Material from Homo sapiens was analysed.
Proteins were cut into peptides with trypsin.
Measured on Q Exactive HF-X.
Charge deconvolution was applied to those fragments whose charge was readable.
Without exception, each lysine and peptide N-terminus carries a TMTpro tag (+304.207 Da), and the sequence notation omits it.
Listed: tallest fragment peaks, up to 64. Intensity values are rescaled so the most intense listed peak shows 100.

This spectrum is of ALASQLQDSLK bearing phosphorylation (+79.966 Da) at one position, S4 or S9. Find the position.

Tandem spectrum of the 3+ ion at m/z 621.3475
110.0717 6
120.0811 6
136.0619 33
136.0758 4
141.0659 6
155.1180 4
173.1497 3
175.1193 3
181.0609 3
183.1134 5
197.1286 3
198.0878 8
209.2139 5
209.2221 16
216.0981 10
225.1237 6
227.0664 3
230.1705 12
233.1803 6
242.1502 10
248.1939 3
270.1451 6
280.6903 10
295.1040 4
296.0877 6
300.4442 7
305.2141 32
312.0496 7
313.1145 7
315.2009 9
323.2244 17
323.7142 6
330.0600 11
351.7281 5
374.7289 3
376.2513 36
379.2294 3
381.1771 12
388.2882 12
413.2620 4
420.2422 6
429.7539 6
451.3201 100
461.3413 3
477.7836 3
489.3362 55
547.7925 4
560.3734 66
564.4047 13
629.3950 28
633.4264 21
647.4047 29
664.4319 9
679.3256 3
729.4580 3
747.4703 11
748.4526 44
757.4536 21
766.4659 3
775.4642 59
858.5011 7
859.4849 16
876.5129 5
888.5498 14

It sits on S9: ALASQLQDS(+79.97)LK. ion(s): b4 at 647.4047, b5 at 775.4642 and b6 at 888.5498 | fits: S9 | does not fit: S4.

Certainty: confident
Annotated peaks: internal SQ-18 198.0878, internal SQ 216.0981, internal QL 242.1502, tag ion 305.2141, y4-98^2 374.7289, b1 376.2513, y1 451.3201, a2 461.3413, b2 489.3362, b3 560.3734, y2 564.4047, b4-18 629.3950, y3-98 633.4264, b4 647.4047, a5 747.4703, y4-98 748.4526, b5-18 757.4536, b5 775.4642, y5-98 876.5129, b6 888.5498